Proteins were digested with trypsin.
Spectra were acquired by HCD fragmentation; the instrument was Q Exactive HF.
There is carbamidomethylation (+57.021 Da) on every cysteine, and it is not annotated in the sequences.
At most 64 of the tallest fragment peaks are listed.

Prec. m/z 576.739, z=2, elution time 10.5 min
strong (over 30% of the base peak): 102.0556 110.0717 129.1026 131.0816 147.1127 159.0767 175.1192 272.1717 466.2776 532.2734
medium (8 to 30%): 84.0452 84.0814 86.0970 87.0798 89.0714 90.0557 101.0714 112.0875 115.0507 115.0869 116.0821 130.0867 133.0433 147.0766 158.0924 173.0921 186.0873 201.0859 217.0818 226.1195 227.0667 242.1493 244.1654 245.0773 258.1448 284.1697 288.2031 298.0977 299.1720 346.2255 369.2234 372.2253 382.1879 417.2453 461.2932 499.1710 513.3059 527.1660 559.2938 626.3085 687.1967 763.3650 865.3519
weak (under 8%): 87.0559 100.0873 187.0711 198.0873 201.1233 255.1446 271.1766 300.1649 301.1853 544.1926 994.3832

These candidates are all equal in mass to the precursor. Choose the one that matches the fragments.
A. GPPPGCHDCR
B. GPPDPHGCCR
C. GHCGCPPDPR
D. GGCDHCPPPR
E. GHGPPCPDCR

Answer D: GGCDHCPPPR. Series b and y, matched ions: 1 for A, 1 for B, 2 for C, 10 for D and 1 for E.

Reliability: highly likely
Fragment matches: 87.0559 a2; 110.0717 imm(H); 112.0875 imm(R-NH3); 115.0507 b2; 133.0433 imm(C(cam)); 158.0924 y1-NH3; 175.1192 y1; 255.1446 y2-NH3; 272.1717 y2; 369.2234 y3; 382.1879 y6++; 466.2776 y4; 499.1710 a5; 527.1660 b5; 626.3085 y5; 687.1967 b6; 763.3650 y6